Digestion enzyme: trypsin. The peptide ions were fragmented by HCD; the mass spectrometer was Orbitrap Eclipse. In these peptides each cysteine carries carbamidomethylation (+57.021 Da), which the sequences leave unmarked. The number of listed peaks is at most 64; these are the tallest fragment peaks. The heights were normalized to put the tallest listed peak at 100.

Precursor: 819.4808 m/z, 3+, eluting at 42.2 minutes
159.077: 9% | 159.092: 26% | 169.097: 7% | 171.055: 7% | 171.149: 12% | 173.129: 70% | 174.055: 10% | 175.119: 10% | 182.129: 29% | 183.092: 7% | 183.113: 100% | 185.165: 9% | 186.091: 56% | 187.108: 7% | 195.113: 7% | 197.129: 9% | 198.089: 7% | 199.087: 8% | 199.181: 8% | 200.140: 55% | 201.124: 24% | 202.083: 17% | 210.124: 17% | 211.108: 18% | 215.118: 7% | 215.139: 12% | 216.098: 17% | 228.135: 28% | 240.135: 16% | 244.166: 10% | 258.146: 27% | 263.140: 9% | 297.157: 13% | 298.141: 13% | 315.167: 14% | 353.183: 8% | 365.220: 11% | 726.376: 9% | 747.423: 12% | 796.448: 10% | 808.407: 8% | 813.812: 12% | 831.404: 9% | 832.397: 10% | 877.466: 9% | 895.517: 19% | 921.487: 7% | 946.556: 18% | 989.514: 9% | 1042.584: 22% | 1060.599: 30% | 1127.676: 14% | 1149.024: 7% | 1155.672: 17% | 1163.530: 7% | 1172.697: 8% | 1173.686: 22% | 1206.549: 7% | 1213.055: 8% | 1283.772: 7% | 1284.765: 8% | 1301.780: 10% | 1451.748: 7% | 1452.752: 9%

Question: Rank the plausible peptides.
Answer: LRQINNGVFIKLNKATINMLR, secure

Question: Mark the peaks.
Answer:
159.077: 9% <none> | 159.092: 26% <none> | 169.097: 7% <none> | 171.055: 7% <none> | 171.149: 12% <none> | 173.129: 70% <none> | 174.055: 10% <none> | 175.119: 10% <y1> | 182.129: 29% <none> | 183.092: 7% <none> | 183.113: 100% <none> | 185.165: 9% <none> | 186.091: 56% <none> | 187.108: 7% <none> | 195.113: 7% <none> | 197.129: 9% <none> | 198.089: 7% <none> | 199.087: 8% <none> | 199.181: 8% <none> | 200.140: 55% <none> | 201.124: 24% <none> | 202.083: 17% <none> | 210.124: 17% <y3^2+> | 211.108: 18% <none> | 215.118: 7% <none> | 215.139: 12% <none> | 216.098: 17% <none> | 228.135: 28% <none> | 240.135: 16% <none> | 244.166: 10% <none> | 258.146: 27% <none> | 263.140: 9% <none> | 297.157: 13% <none> | 298.141: 13% <none> | 315.167: 14% <none> | 353.183: 8% <none> | 365.220: 11% <none> | 726.376: 9% <none> | 747.423: 12% <y6> | 796.448: 10% <b7> | 808.407: 8% <none> | 813.812: 12% <parent-NH3^3+> | 831.404: 9% <none> | 832.397: 10% <none> | 877.466: 9% <none> | 895.517: 19% <b8> | 921.487: 7% <none> | 946.556: 18% <y8> | 989.514: 9% <none> | 1042.584: 22% <b9> | 1060.599: 30% <y9> | 1127.676: 14% <a10> | 1149.024: 7% <none> | 1155.672: 17% <b10> | 1163.530: 7% <none> | 1172.697: 8% <none> | 1173.686: 22% <y10> | 1206.549: 7% <none> | 1213.055: 8% <none> | 1283.772: 7% <b11> | 1284.765: 8% <y11-NH3> | 1301.780: 10% <y11> | 1451.748: 7% <none> | 1452.752: 9% <none>

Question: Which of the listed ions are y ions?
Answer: y1, y3, y6, y8, y9, y10 and y11.

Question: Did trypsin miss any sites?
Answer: Cleavage was missed after R2, K11 and K14, for a total of 3.

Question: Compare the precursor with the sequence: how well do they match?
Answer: Compared with the calculated m/z (819.4809), the error amounts to -0.2 ppm.